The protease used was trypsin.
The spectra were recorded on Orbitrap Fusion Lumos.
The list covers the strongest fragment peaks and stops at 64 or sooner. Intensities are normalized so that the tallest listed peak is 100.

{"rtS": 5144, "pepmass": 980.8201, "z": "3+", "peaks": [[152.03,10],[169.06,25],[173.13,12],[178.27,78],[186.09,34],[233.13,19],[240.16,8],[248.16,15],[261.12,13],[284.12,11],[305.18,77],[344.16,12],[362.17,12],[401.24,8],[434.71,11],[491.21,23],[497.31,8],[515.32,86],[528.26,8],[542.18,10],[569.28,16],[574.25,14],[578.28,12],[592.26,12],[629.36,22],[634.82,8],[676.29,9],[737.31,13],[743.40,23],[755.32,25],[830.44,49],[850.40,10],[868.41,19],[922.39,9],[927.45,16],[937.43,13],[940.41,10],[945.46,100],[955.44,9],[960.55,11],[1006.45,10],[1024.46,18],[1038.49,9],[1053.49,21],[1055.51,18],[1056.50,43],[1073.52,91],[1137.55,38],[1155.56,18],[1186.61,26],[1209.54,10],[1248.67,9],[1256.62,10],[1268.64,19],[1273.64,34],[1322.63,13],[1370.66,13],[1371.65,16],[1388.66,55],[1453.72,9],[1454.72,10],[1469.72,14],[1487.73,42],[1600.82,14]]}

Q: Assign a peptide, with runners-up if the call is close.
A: GQPYTETYLSSLIVDSLQDSNNPIGTK
Confidence: 0.99

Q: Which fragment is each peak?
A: 169.06: b2-NH3; 186.09: b2; 233.13: internal PY-CO; 248.16: y2; 261.12: internal PY; 305.18: y3; 344.16: internal PYT-H2O; 362.17: internal PYT; 401.24: y4-NH3; 491.21: internal PYTE; 497.31: y5-H2O; 515.32: y5; 528.26: y10-H2O(2+); 592.26: internal PYTET; 629.36: y6; 676.29: b6; 743.40: y7; 755.32: internal PYTETY; 830.44: y8; 922.39: b8-H2O; 927.45: y9-H2O; 940.41: b8; 945.46: y9; 1053.49: b9; 1055.51: y10-H2O; 1056.50: y10-NH3; 1073.52: y10; 1186.61: y11; 1209.54: b11-H2O; 1256.62: y12-NH3; 1273.64: y12; 1322.63: b12-H2O; 1370.66: y13-H2O; 1371.65: y13-NH3; 1388.66: y13; 1453.72: b13; 1454.72: b13+i; 1469.72: y14-H2O; 1487.73: y14; 1600.82: y15

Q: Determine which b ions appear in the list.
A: b2, b6, b8, b9 and b13.

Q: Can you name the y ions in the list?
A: y2, y3, y5, y6, y7, y8, y9, y10, y11, y12, y13, y14 and y15.